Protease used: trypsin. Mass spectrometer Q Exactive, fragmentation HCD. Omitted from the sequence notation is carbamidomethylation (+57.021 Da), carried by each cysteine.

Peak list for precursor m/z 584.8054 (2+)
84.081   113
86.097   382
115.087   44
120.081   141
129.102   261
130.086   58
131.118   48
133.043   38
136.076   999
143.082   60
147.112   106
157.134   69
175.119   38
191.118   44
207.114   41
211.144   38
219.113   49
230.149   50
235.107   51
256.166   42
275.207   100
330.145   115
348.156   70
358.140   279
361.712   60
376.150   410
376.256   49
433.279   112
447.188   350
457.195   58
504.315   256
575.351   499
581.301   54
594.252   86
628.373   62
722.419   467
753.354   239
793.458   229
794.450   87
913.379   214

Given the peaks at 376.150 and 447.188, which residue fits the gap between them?
Gap: 71.038 | Match: alanine (A) | Residue mass: 71.037

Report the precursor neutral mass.
In daltons, 1167.596, from (m/z − 1.00728) × 2.

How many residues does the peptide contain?
Length: 11 residues.

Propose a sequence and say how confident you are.
- (-17.03)-QTYAFAAGTKK: high

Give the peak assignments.
84.08 is imm(K-NH3); 120.08 is imm(F); 129.10 is y1-H2O; 130.09 is y1-NH3; 136.08 is imm(Y); 147.11 is y1; 191.12 is internal AF-CO; 207.11 is internal YA-CO; 219.11 is internal AF; 230.15 is internal TK; 235.11 is internal YA; 275.21 is y2; 348.16 is a3; 358.14 is b3-H2O; 361.71 is y7++; 376.15 is b3; 376.26 is y3; 433.28 is y4; 447.19 is b4; 504.32 is y5; 575.35 is y6; 594.25 is b5; 722.42 is y7; 793.46 is y8
Another precursor seems to contribute: AALCGDTFSAR (2+), giving 143.08 is b2; 175.12 is y1; 256.17 is b3; 581.30 is y5; 753.35 is y7; 913.38 is y8